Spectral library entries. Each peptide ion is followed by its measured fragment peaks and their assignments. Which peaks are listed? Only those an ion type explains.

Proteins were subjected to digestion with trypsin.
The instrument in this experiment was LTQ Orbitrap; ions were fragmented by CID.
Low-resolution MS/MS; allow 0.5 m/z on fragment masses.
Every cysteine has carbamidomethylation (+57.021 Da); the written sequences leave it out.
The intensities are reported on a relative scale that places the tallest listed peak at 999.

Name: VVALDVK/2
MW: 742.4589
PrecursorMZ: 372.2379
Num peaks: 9
171.19 194 a2
199.10 250 b2
246.25 148 y2
270.27 21 b3
474.32 31 y4
498.30 104 b5
545.41 999 y5
546.41 42 y5 iso1
644.52 31 y6
Certainty: very strong